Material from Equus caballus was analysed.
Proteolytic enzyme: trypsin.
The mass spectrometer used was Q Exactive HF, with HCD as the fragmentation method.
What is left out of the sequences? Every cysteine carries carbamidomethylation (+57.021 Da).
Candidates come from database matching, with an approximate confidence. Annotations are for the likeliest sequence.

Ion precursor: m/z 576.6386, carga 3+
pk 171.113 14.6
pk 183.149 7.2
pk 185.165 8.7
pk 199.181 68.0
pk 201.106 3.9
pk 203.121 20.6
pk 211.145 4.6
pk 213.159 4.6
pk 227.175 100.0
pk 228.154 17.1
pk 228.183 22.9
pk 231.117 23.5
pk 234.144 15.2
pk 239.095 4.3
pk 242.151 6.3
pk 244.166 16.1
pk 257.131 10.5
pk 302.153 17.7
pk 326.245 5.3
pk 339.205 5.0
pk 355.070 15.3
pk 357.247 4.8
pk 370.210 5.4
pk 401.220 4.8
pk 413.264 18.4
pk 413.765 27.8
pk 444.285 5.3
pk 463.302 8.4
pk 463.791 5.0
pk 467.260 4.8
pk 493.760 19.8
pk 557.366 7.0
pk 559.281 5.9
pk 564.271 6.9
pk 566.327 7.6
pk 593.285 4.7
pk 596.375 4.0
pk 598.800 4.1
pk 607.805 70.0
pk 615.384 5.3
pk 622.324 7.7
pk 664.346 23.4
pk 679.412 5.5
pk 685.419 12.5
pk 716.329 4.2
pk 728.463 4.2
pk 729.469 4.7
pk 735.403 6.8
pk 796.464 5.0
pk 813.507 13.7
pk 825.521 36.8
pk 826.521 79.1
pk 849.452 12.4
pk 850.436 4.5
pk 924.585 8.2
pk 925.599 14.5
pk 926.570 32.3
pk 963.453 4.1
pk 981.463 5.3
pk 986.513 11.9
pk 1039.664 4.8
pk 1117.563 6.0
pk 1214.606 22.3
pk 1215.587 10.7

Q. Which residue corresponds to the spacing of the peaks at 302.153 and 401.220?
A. A gap of 99.067 fits valine (V), residue mass 99.068.

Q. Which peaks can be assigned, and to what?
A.
  171.113 b2
  234.144 y2
  302.153 b3
  401.220 b4
  493.760 y9^2
  559.281 y10^2
  593.285 internal PMHNL
  598.800 y11-H2O^2
  607.805 y11^2
  622.324 y6
  664.346 y12^2
  735.403 y7
  849.452 y8
  986.513 y9
  1117.563 y10
  1214.606 y11

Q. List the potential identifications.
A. GLMVIPMHNLGMSISK (confident)

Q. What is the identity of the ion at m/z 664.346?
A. The m/z 664.346 peak is y12^2, meaning the last 12 residues (IPMHNLGMSISK), charge 2+.

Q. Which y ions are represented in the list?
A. y2, y6, y7, y8, y9, y10, y11 and y12.

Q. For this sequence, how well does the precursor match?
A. Since the calculated m/z is 576.6384, the error works out to +0.4 ppm.

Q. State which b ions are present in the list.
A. b2, b3 and b4.